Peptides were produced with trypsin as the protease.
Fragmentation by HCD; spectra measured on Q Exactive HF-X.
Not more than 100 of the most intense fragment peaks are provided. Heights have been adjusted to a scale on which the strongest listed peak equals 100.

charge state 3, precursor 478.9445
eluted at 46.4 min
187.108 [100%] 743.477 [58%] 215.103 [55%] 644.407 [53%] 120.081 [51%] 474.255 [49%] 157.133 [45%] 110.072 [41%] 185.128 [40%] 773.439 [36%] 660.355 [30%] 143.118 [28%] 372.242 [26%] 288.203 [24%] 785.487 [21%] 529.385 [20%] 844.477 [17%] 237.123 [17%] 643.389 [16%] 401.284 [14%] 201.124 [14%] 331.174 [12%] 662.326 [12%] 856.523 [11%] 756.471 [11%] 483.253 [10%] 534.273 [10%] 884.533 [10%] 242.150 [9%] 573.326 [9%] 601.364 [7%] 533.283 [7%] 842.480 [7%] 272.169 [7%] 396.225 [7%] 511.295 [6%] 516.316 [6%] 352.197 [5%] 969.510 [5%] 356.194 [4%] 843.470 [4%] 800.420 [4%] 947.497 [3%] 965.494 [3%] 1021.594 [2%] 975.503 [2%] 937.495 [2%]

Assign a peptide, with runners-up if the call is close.
1) QATLHQLNQILR: 0.99

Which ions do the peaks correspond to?
110.072: H immonium
288.203: y2
331.174: b6-H2O++
396.225: b4-H2O
401.284: y3
511.295: y8++
533.283: b5-H2O
534.273: b5-NH3
643.389: y5
662.326: b6-NH3
756.471: y6
884.533: y7
1021.594: y8

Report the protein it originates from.
Mediator of RNA polymerase II transcription subunit 14 (Med14, A2ABV5), residues 195 to 206.

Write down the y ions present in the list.
y2, y3, y5, y6, y7 and y8.

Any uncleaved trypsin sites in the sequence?
No missed sites.